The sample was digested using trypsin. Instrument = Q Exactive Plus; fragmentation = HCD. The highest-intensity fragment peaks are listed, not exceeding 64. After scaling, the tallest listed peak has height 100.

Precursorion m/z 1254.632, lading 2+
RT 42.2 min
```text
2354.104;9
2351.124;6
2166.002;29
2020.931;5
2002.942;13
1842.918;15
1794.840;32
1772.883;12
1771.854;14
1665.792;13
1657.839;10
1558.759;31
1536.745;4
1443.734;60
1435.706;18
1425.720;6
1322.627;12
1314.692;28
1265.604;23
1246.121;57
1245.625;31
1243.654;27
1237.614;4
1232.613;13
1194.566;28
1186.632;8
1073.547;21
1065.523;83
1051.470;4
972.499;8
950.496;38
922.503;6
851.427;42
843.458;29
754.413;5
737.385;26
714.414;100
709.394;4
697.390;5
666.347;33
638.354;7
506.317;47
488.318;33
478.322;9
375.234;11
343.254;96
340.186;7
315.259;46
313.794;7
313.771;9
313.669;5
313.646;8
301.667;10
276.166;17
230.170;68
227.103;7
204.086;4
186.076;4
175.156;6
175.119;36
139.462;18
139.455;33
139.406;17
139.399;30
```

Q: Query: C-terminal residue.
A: R (arginine).

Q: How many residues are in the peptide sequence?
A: 20 amino acid residues.

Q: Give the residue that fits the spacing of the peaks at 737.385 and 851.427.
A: The two peaks differ by 114.042; this matches asparagine (N), residue mass 114.043.

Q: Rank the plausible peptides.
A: {"(tmt)-IYC(cam)ANVDEAGLTEEPELVTR": "very high, 99%"}

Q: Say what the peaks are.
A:
m/z 714.414: y6
m/z 343.254: b1
m/z 1065.523: b7
m/z 230.170: tag ion
m/z 1443.734: y13
m/z 1246.121: precursor-NH3++
m/z 506.317: b2
m/z 315.259: a1
m/z 851.427: b5
m/z 950.496: b6
m/z 175.119: y1
m/z 488.318: y4
m/z 666.347: b3
m/z 1794.840: b14
m/z 1558.759: y14
m/z 1245.625: precursor-H2O++
m/z 2166.002: y19
m/z 843.458: y7
m/z 1314.692: y12
m/z 1194.566: b8
m/z 1243.654: y11
m/z 737.385: b4
m/z 1265.604: b9
m/z 1073.547: y9
m/z 1435.706: b11
m/z 276.166: y2
m/z 1842.918: y17
m/z 1771.854: y16
m/z 1665.792: b13
m/z 2002.942: y18
m/z 1322.627: b10
m/z 375.234: y3
m/z 1657.839: y15
m/z 478.322: a2
m/z 1186.632: y10
m/z 972.499: y8
m/z 638.354: a3
m/z 340.186: PEL internal
m/z 227.103: EP internal
m/z 922.503: a6
m/z 1425.720: y13-H2O
m/z 697.390: y6-NH3
m/z 2020.931: b16
m/z 1536.745: b12
m/z 1237.614: a9
m/z 709.394: a4

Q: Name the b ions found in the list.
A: b1, b2, b3, b4, b5, b6, b7, b8, b9, b10, b11, b12, b13, b14 and b16.